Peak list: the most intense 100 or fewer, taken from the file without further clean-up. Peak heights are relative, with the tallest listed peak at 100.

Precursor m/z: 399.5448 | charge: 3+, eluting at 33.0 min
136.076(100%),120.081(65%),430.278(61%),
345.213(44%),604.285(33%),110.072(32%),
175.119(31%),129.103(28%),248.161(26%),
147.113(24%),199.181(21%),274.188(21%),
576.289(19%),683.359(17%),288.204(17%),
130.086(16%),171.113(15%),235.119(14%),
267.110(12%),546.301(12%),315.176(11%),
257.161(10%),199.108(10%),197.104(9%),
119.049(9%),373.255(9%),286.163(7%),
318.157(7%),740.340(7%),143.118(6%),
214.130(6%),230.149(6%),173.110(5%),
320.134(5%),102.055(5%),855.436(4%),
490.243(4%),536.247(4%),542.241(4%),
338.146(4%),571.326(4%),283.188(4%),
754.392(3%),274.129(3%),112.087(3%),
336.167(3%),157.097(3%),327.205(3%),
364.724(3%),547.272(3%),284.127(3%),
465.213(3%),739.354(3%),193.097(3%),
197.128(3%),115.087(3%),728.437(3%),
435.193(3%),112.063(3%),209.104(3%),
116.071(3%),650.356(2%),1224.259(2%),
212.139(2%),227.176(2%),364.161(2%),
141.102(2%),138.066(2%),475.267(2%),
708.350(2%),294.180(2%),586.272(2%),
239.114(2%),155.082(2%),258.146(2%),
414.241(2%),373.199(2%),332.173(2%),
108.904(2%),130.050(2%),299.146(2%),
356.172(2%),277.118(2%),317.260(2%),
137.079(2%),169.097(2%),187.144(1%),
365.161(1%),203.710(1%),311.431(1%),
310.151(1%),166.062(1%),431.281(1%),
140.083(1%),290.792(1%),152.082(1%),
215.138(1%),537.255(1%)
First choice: GRFEGGYGVVR
Certainty: 99%
Modifications: none
Calculated monoisotopic mass: 1195.6098 Da
Explained intensity: 48%
Bond coverage: 8 of 10
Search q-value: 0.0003
Residues the ladder does not order: G1-R2, F3-E4
Peak labels: imm Y (136.076), imm F (120.081), y4 (430.278), b6 (604.285), y1 (175.119), int. GV-CO (129.103), y2 (274.188), a6 (576.289), y2-NH3 (257.161), b2-NH3 (197.104), y3 (373.255), b2 (214.130), imm E (102.055), b4 (490.243), imm R-NH3 (112.087), int. GV (157.097), y6 (650.356), b6-H2O (586.272), int. FE (277.118), imm Y+i (137.079), y4+i (431.281)
Apparently also in the isolation window: TPHEAFGIPTK (3+, m/z 399.88): y1 (147.113), b2 (199.108), y2 (248.161), b3 (336.167), y3 (345.213), b4 (465.213), b5 (536.247), b7 (740.340)

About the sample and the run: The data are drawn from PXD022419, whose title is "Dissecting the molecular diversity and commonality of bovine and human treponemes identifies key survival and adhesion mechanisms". Sample details: organism: Treponema pedis; material: cell pellet. Cleavage enzyme: trypsin. Instrument | Q Exactive.